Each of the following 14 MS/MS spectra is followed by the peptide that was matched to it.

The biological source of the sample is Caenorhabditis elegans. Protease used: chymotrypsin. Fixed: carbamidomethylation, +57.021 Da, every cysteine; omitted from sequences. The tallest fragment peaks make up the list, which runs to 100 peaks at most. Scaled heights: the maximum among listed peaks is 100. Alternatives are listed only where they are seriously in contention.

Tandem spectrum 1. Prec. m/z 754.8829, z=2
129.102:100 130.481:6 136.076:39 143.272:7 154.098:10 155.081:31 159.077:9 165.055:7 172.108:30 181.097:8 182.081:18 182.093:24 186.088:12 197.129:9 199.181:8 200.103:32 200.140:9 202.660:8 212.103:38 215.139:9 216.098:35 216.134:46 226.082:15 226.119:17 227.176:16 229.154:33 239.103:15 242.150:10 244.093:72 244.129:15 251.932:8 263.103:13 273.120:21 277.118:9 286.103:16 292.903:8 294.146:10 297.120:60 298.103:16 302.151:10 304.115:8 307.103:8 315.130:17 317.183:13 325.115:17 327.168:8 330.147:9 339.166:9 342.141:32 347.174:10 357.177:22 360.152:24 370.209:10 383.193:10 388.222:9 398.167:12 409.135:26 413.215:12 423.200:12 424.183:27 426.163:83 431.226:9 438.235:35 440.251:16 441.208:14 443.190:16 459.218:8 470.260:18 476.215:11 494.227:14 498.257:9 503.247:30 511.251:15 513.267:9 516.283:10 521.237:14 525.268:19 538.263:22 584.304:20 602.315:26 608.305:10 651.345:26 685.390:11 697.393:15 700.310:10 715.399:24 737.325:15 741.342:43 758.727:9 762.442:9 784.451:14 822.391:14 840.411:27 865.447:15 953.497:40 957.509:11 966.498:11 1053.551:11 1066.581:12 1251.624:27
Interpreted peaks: {"y1": 182.081, "y2": 239.103, "y4": 438.235, "y5": 525.268, "y7": 741.342, "y8": 840.411, "y9": 953.497, "y10": 1066.581, "b2": 200.103, "b4": 443.190, "y6-H2O": 608.305, "b2-H2O": 182.093, "b3-NH3": 297.120, "b4-NH3": 426.163, "b5-H2O": 538.263, "b6-H2O": 651.345, "b8-H2O": 865.447, "b9-H2O": 966.498, "a2": 172.108, "internal DTS-H2O": 286.103, "internal DTS": 304.115, "internal ANE": 315.130, "internal TSK": 317.183, "internal NEL-H2O": 339.166, "internal NEL": 357.177, "internal TSKA": 388.222, "internal NELL": 470.260, "immonium Y": 136.076}
Peptide candidates:
#1 QANELLVDTSKAGY (0.99)

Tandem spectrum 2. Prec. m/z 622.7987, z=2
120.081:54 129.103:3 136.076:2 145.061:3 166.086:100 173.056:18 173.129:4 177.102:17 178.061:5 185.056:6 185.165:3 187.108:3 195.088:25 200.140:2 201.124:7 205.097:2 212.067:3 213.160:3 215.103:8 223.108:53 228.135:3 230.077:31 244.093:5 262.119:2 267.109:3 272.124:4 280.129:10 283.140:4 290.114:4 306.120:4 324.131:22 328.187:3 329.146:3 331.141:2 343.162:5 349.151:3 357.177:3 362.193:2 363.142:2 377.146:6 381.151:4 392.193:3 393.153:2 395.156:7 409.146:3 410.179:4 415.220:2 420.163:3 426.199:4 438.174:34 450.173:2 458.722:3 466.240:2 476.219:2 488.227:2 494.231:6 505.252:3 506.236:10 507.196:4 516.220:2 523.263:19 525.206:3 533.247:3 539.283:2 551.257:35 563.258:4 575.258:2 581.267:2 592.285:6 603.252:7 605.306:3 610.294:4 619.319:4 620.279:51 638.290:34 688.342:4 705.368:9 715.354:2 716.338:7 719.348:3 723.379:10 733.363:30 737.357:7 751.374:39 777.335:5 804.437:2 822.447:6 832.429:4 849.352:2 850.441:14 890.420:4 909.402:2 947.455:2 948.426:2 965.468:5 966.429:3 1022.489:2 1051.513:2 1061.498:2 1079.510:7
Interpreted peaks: {"y1": 166.086, "y2": 223.108, "y3": 280.129, "y4": 395.156, "b2": 195.088, "b3": 324.131, "b4": 438.174, "b5": 551.257, "b6": 638.290, "b7": 751.374, "b8": 850.441, "b9": 965.468, "b10": 1022.489, "b11": 1079.510, "y2-H2O": 205.097, "y3-H2O": 262.119, "y4-H2O": 377.146, "y5-H2O": 476.219, "b3-H2O": 306.120, "b4-H2O": 420.163, "b5-H2O": 533.247, "b6-H2O": 620.279, "b7-H2O": 733.363, "b8-H2O": 832.429, "b9-H2O": 947.455, "b11-H2O": 1061.498, "a4": 410.179, "a5": 523.263, "a6": 610.294, "a7": 723.379, "a8": 822.447, "a11": 1051.513, "internal DG-CO": 145.061, "internal DG": 173.056, "internal IS-CO": 173.129, "internal LV-CO": 185.165, "internal VD-CO": 187.108, "internal NI-CO": 200.140, "internal IS": 201.124, "internal LV": 213.160, "internal VD": 215.103, "internal NI": 228.135, "internal DGG": 230.077, "internal EN": 244.093, "internal HE": 267.109, "internal VDG": 272.124, "internal LVD": 328.187, "internal VDGG": 329.146, "internal ENI": 357.177, "internal HEN-H2O": 363.142, "internal HEN": 381.151, "internal SLVD": 415.220, "immonium F": 120.081}
Peptide candidates:
#1 GHENISLVDGGF (0.99)

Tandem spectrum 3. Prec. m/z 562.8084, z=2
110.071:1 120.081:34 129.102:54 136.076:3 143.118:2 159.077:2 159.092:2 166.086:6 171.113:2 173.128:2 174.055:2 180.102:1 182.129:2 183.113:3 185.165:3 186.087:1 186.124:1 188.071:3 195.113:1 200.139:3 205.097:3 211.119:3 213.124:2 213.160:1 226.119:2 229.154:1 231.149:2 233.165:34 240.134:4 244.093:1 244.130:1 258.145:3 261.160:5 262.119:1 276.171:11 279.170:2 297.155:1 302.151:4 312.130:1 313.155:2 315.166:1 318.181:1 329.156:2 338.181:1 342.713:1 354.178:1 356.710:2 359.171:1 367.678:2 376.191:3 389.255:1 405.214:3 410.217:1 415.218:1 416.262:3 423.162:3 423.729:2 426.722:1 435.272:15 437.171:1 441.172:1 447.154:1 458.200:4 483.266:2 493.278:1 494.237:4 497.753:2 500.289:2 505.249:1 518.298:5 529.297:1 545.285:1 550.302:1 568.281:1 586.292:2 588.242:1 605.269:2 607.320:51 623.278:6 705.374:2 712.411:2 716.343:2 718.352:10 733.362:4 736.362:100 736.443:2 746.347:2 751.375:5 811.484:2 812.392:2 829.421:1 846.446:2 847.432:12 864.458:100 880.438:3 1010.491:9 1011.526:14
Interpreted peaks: {"y2": 279.170, "y3": 435.272, "y4": 550.302, "y5": 607.320, "y6": 736.362, "y7": 864.458, "y8": 1011.526, "b2": 261.160, "b3": 389.255, "b4": 518.298, "b7": 846.446, "b7++": 423.729, "y6-H2O": 718.352, "y7-NH3": 847.432, "y8-NH3++": 497.753, "b4-H2O": 500.289, "b7-NH3": 829.421, "b7-NH3++": 415.218, "a2": 233.165, "internal KE-H2O": 240.134, "internal KE": 258.145, "internal FK": 276.171, "internal KEG-H2O": 297.155, "internal KEG": 315.166, "internal GDR": 329.156, "internal FKE": 405.214, "internal EGDR": 458.200, "immonium F": 120.081}
Peptide candidates:
#1 LFKEGDRFL (0.99)

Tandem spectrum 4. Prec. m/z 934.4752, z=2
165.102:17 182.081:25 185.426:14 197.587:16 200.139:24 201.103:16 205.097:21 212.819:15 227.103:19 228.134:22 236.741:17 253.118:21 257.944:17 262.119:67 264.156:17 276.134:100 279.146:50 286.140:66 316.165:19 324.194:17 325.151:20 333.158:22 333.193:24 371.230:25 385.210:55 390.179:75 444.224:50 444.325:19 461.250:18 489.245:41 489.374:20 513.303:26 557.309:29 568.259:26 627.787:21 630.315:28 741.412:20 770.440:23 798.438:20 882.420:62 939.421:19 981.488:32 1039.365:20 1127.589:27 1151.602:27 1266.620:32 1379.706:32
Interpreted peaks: {"y1": 182.081, "y2": 253.118, "y8": 882.420, "y9": 981.488, "y11": 1151.602, "y12": 1266.620, "y13": 1379.706, "b3": 262.119, "b4": 390.179, "b5": 489.245, "a5": 461.250, "internal IDG": 286.140, "internal GFQ": 333.158, "internal VIDG": 385.210}
Peptide candidates:
#1 GGFQVIDGIVKDGLTDAY (0.99)

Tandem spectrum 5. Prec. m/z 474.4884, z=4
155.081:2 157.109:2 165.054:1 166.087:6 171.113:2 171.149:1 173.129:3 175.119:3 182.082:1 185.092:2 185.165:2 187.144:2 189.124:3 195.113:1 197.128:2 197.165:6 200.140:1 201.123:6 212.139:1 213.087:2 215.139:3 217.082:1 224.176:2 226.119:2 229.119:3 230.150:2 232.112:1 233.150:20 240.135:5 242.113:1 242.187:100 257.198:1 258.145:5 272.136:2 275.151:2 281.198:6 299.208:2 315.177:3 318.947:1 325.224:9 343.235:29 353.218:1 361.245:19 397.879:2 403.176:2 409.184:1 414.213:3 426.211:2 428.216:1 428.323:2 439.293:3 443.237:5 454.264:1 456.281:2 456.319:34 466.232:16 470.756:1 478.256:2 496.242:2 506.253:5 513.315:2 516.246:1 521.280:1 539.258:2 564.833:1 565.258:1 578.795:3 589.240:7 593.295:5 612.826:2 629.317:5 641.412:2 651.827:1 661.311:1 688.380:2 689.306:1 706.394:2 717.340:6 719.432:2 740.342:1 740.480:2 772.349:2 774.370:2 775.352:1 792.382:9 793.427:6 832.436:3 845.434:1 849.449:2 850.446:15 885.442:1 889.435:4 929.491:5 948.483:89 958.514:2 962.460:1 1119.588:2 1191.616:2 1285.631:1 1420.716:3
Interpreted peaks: {"y1": 166.087, "y4": 496.242, "y5": 593.295, "b2": 272.136, "b3": 403.176, "b5": 589.240, "b6": 717.340, "b7": 845.434, "b8": 958.514, "b11++": 651.827, "b7-H2O++": 414.213, "b8-H2O++": 470.756, "b10-H2O++": 578.795, "b11-NH3": 1285.631}
Peptide candidates:
#1 RDMADKKISEQPKSDF (0.90)

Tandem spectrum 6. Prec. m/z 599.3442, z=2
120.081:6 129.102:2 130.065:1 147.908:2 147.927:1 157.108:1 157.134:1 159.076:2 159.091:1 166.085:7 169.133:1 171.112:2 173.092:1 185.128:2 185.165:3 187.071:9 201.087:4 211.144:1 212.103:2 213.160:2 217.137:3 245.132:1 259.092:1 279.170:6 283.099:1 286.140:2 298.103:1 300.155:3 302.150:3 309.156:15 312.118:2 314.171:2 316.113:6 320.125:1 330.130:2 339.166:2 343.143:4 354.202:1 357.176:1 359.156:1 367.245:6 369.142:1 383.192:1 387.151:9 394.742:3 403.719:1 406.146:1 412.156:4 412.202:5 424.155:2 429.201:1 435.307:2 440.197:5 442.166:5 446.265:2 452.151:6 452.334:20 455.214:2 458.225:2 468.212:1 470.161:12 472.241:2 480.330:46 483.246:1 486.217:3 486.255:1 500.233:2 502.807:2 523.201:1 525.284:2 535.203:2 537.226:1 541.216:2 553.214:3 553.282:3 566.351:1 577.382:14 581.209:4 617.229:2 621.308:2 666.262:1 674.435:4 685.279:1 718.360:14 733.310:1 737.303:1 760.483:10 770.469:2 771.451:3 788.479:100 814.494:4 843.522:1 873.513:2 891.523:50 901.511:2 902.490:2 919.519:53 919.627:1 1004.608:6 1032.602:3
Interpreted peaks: {"y1": 166.085, "y2": 279.170, "y5": 621.308, "y6": 718.360, "b3": 367.245, "b4": 480.330, "b5": 577.382, "b6": 674.435, "b7": 788.479, "b7++": 394.742, "b8": 919.519, "b9": 1032.602, "b7-H2O": 770.469, "b7-NH3": 771.451, "b8-H2O": 901.511, "b8-NH3": 902.490, "a4": 452.334, "a7": 760.483, "a8": 891.523, "a9": 1004.608, "internal PL": 211.144, "internal PN": 212.103, "internal ML-CO": 217.137, "internal ML": 245.132, "internal PPN": 309.156, "internal PNM": 343.143, "internal PPNM": 440.197, "internal PPNML": 553.282, "immonium F": 120.081}
Peptide candidates:
#1 RPLIPPNMLF (0.99)

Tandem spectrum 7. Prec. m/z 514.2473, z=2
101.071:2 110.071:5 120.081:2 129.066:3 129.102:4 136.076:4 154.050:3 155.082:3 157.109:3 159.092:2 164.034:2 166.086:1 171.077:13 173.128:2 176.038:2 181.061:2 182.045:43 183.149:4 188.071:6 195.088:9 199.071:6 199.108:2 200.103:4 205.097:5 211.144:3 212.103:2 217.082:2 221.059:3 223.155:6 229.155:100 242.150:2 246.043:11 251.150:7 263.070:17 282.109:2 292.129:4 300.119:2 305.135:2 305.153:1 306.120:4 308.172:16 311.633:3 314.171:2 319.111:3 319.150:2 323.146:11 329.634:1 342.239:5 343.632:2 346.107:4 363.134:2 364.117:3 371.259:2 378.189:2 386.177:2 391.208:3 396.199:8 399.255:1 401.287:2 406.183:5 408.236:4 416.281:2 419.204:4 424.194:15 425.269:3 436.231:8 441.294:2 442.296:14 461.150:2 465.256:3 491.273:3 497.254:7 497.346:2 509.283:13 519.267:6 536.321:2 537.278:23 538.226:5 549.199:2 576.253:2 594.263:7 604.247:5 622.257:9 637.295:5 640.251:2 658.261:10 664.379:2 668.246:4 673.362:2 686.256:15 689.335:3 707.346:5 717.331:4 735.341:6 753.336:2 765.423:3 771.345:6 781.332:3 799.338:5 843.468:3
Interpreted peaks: {"y2": 229.155, "y3": 342.239, "y5": 536.321, "y6": 664.379, "y7": 765.423, "b2": 263.070, "b3": 364.117, "b5": 549.199, "b6": 686.256, "b6++": 343.632, "b7": 799.338, "y2-H2O": 211.144, "b2-CH4SO": 199.071, "b3-CH4SO": 300.119, "b3-H2O": 346.107, "b6-CH4SO": 622.257, "b6-H2O": 668.246, "b7-CH4SO": 735.341, "b7-H2O": 781.332, "a6": 658.261, "a7": 771.345, "internal GHL": 308.172, "internal QGH": 323.146, "internal TQGH": 424.194, "internal QGHL": 436.231, "immonium Q": 101.071, "immonium H": 110.071}
Peptide candidates:
#1 DM[+15.9949]TQGHLPL (0.99)

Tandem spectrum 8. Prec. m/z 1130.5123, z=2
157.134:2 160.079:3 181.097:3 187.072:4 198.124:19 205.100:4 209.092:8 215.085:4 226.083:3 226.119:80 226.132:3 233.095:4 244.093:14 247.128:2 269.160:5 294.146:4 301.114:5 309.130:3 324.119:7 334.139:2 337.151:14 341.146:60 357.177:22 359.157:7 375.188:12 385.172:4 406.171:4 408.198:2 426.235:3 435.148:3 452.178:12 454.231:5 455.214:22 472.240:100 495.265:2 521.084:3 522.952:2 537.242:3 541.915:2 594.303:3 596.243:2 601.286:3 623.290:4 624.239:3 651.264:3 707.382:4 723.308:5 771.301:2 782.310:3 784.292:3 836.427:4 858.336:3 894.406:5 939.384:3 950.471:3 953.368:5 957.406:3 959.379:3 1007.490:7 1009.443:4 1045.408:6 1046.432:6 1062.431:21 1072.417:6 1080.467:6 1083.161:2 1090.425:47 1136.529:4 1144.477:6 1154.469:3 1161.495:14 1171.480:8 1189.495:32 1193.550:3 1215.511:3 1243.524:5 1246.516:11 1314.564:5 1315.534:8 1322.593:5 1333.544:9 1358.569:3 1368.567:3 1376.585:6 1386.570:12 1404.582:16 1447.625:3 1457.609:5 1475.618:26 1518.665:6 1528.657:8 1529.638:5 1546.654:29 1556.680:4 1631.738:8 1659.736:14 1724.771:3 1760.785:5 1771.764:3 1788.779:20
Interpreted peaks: {"y2": 247.128, "y3": 375.188, "y4": 472.240, "y5": 601.286, "b2": 233.095, "b7": 782.310, "b9": 953.368, "b10": 1090.425, "b11": 1189.495, "b12": 1246.516, "b13": 1333.544, "b14": 1404.582, "b15": 1475.618, "b16": 1546.654, "b17": 1659.736, "b18": 1788.779, "y3-H2O": 357.177, "y4-H2O": 454.231, "y4-NH3": 455.214, "b2-H2O": 215.085, "b10-H2O": 1072.417, "b11-H2O": 1171.480, "b13-H2O": 1315.534, "b14-H2O": 1386.570, "b15-H2O": 1457.609, "b16-H2O": 1528.657, "b16-NH3": 1529.638, "b18-NH3": 1771.764, "a2": 205.100, "a10": 1062.431, "a11": 1161.495, "a14": 1376.585, "a15": 1447.625, "a16": 1518.665, "a17": 1631.738, "a18": 1760.785, "internal GE": 187.072, "internal PQ-CO": 198.124, "internal PQ": 226.119, "internal QD": 244.093, "internal EGN": 301.114, "internal GNH": 309.130, "internal FGE": 334.139, "internal PQD": 341.146, "internal GNHV": 408.198}
Peptide candidates:
#1 MTSFGEEGNHVGSAAALEPQDL (0.99)

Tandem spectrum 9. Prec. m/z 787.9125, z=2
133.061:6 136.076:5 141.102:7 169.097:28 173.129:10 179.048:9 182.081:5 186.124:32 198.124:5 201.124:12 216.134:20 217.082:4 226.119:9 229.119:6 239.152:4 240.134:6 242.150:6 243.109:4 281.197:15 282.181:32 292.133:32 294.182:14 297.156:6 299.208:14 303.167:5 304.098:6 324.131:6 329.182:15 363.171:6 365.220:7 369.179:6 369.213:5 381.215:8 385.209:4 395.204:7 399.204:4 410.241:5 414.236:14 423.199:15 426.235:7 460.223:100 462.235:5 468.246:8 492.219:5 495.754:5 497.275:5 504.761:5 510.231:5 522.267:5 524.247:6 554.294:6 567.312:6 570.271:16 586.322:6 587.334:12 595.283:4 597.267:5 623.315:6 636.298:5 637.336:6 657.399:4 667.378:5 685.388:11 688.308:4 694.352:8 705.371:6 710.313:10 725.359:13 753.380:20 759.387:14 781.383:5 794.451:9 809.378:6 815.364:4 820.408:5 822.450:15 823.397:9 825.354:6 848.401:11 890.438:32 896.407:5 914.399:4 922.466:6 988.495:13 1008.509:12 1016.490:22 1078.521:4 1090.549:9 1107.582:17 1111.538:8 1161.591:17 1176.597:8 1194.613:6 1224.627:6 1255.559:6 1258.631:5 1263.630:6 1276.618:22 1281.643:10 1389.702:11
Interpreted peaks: {"y2": 294.182, "y3": 381.215, "y4": 468.246, "y5": 567.312, "y7": 753.380, "y8": 890.438, "y10": 1090.549, "y11": 1161.591, "y12": 1276.618, "y13": 1389.702, "b2": 186.124, "b3": 299.208, "b4": 414.236, "b6": 586.322, "b7": 685.388, "b8": 822.450, "b10": 1008.509, "b10++": 504.761, "b11": 1107.582, "b11++": 554.294, "b12": 1194.613, "b13": 1281.643, "b14++": 705.371, "b2-NH3": 169.097, "b3-H2O": 281.197, "b3-NH3": 282.181, "b7-H2O": 667.378, "b10-H2O++": 495.754, "b12-H2O": 1176.597, "b13-H2O": 1263.630, "a8": 794.451, "internal TV-CO": 173.129, "internal SK-H2O": 198.124, "internal TV": 201.124, "internal SK": 216.134, "internal LD": 229.119, "internal SSK": 303.167, "internal HGE": 324.131, "internal TVHG": 395.204, "internal VHGE": 423.199}
Peptide candidates:
#1 GKLDATVHGEVSSKF (0.99)

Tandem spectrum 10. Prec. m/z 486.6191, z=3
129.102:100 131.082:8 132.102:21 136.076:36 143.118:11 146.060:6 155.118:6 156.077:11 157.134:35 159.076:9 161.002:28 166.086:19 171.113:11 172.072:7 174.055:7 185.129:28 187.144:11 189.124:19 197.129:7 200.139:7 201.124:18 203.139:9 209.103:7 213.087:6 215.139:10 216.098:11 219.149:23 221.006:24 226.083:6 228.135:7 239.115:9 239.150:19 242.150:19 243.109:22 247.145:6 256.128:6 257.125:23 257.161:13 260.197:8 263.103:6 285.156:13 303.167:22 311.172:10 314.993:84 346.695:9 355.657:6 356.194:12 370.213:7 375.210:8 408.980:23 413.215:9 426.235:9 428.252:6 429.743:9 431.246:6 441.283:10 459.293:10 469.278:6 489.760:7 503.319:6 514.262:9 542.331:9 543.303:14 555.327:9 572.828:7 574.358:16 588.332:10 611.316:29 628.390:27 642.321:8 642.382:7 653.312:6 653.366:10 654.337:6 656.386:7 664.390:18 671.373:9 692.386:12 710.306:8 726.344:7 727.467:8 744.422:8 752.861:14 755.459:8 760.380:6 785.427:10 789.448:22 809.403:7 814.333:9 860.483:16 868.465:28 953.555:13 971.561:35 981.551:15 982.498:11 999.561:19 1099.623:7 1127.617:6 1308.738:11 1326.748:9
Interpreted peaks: {"y1": 132.102, "y2": 203.139, "y4": 459.293, "b5": 543.303, "b6": 656.386, "b7": 785.427, "b9": 999.561, "b10": 1127.617, "b12": 1326.748, "y2-H2O": 185.129, "y4-H2O": 441.283, "b8-H2O": 868.465, "b9-H2O": 981.551, "b12-H2O": 1308.738, "a6": 628.390, "a9": 971.561, "a10": 1099.623}
Peptide candidates:
#1 RNSKGLETIQKAL (0.90)

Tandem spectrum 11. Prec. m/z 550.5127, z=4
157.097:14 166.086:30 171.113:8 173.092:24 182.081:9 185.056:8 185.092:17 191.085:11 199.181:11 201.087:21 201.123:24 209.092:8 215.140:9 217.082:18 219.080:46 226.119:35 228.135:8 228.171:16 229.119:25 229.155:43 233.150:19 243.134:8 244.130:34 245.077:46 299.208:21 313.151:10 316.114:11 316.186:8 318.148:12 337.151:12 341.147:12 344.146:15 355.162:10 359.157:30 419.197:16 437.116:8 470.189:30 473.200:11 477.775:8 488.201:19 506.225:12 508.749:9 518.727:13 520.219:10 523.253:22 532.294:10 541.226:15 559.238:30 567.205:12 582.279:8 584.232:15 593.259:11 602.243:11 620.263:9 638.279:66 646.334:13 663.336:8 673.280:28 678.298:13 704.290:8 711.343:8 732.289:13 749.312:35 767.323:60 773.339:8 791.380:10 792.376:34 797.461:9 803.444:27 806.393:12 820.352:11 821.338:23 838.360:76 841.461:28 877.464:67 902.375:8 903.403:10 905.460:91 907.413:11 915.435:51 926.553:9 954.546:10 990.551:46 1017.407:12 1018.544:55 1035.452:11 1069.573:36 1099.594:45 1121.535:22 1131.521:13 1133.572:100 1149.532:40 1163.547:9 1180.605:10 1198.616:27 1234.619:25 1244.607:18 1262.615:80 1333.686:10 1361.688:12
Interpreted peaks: {"y1": 166.086, "y4": 523.253, "y5": 638.279, "y6": 767.323, "y7": 838.360, "b2": 228.171, "b5": 663.336, "b6": 792.376, "b7": 905.460, "b8": 1018.544, "b9": 1133.572, "b10": 1262.615, "b11": 1361.688, "y4-NH3": 506.225, "y5-H2O": 620.263, "y6-H2O": 749.312, "y7-H2O": 820.352, "y7-NH3": 821.338, "b7-CH4SO": 841.461, "b8-CH4SO": 954.546, "b9-CH4SO": 1069.573, "b10-CH4SO": 1198.616, "b10-H2O": 1244.607, "a7": 877.464, "a8": 990.551, "a10": 1234.619, "a11": 1333.686, "internal AED": 316.114, "internal DEV": 344.146, "internal DKD": 359.157, "internal CM[+15.9949]E": 437.116, "internal DKDN": 473.200, "internal EDKD": 488.201}
Peptide candidates:
#1 VKKCM[+15.9949]ELIDEVAEDKDNF (0.99)

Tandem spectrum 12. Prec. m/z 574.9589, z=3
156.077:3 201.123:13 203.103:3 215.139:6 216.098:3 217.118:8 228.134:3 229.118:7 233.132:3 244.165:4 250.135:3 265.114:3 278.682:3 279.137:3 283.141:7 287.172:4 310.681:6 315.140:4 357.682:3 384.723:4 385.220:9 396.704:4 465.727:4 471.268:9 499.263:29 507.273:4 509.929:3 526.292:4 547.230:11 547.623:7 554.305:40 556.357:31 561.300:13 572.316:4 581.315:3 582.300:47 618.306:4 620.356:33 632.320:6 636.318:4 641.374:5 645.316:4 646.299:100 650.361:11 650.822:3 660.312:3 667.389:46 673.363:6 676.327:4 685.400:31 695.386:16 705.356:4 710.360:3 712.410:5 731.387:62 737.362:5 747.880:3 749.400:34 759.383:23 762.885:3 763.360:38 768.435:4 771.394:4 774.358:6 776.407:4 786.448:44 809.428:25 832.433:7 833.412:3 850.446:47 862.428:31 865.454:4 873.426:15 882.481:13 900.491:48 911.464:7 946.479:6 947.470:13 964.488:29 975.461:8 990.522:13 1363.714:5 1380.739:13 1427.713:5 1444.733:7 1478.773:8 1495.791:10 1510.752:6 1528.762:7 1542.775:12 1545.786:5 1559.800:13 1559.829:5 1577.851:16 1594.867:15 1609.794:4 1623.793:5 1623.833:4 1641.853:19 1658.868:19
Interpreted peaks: {"y2": 279.137, "y5": 620.356, "y5++": 310.681, "y6": 749.400, "y7": 850.446, "y8": 964.488, "y12++": 747.880, "y13": 1623.793, "b2": 229.118, "b3": 385.220, "b4": 499.263, "b4++": 250.135, "b5": 646.299, "b6": 759.383, "b7": 873.426, "b12": 1444.733, "y2-CH4SO": 215.139, "y5-CH4SO": 556.357, "y5-CH4SO++": 278.682, "y6-CH4SO": 685.400, "y6-H2O": 731.387, "y7-CH4SO": 786.448, "y7-H2O": 832.433, "y7-NH3": 833.412, "y8-CH4SO": 900.491, "y8-H2O": 946.479, "y8-NH3": 947.470, "y13-CH4SO": 1559.800, "b5-CH4SO": 582.300, "b5-NH3++": 315.140, "b6-CH4SO": 695.386, "b7-CH4SO": 809.428, "b12-CH4SO": 1380.739, "b12-NH3": 1427.713, "a2": 201.123, "a4": 471.268, "a5": 618.306, "internal ERNM[+15.9949]": 547.230}
Peptide candidates:
#1 VERNM[+15.9949]INTEGRKM[+15.9949]L (0.99)

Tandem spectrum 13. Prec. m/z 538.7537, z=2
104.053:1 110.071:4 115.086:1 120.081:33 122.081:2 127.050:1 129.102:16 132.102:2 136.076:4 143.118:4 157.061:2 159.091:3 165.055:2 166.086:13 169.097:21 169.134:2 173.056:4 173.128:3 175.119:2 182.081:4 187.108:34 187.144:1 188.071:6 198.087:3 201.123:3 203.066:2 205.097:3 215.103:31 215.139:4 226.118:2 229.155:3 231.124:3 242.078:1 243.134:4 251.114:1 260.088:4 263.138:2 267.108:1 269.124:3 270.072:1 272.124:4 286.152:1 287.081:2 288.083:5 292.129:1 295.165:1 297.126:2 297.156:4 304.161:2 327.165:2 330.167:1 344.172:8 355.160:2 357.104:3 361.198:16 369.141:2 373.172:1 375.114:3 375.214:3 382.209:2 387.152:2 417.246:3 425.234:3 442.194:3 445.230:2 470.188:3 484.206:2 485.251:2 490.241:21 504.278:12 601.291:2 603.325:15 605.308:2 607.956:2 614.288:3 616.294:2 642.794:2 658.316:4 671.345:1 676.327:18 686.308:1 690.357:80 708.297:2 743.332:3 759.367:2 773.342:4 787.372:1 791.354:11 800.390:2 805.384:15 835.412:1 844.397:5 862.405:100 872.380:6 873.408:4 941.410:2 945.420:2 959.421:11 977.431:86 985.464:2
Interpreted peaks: {"y1": 205.097, "y2": 361.198, "y3": 490.241, "y4": 603.325, "y5": 690.357, "y6": 805.384, "y7": 862.405, "y8": 977.431, "b2": 215.103, "b3": 272.124, "b4": 387.152, "y2-NH3": 344.172, "y6-H2O": 787.372, "y7-H2O": 844.397, "y8-H2O": 959.421, "b4-H2O": 369.141, "a2": 187.108, "internal DG": 173.056, "internal SL-CO": 173.128, "internal SL": 201.123, "internal DS": 203.066, "internal LE-CO": 215.139, "internal GDS-H2O": 242.078, "internal LE": 243.134, "internal GDS": 260.088, "internal ER": 286.152, "internal DGD": 288.083, "internal SLE": 330.167, "internal GDSL": 373.172, "internal DGDS": 375.114, "immonium W": 159.091}
Peptide candidates:
#1 VDGDSLERW (0.99)

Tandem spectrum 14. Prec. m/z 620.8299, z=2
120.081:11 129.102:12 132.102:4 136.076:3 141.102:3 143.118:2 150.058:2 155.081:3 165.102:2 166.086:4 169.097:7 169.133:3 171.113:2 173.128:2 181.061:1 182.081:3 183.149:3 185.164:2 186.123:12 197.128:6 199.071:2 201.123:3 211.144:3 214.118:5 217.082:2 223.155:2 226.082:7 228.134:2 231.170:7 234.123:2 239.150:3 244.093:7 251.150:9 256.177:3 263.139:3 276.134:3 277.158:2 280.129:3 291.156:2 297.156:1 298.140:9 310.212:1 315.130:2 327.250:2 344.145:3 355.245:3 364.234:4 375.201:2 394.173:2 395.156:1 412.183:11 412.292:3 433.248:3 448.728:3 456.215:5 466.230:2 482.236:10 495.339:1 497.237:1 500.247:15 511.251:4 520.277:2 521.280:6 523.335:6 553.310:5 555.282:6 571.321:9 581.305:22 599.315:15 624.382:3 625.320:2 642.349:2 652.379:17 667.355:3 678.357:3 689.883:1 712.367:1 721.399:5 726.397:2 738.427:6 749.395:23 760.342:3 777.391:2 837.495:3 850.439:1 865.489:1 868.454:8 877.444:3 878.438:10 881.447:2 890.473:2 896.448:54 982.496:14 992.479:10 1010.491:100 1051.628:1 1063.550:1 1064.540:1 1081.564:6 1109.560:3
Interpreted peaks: {"y1": 132.102, "y2": 231.170, "y6": 642.349, "b3": 344.145, "b4": 500.247, "b5": 599.315, "b8": 896.448, "b8++": 448.728, "b9": 1010.491, "b10": 1109.560, "b10++": 555.282, "y6-NH3": 625.320, "b4-H2O": 482.236, "b5-H2O": 581.305, "b5-H2O++": 291.156, "b6-H2O": 678.357, "b7-H2O": 749.395, "b7-H2O++": 375.201, "b8-H2O": 878.438, "b9-H2O": 992.479, "b9-NH3++": 497.237, "a2": 217.082, "a5": 571.321, "a8": 868.454, "a9": 982.496, "a10": 1081.564, "internal PA-CO": 141.102, "internal PA": 169.097, "internal VP-CO": 169.133, "internal NV-CO": 186.123, "internal VP": 197.128, "internal NV": 214.118, "internal EN-H2O": 226.082, "internal EN": 244.093, "internal VR": 256.177, "internal PAE-H2O": 280.129, "internal PAE": 298.140, "internal AEN": 315.130, "internal VRV": 355.245, "internal PAEN": 412.183, "internal PAENV": 511.251}
Peptide candidates:
#1 EDVRVPAENVL (0.99)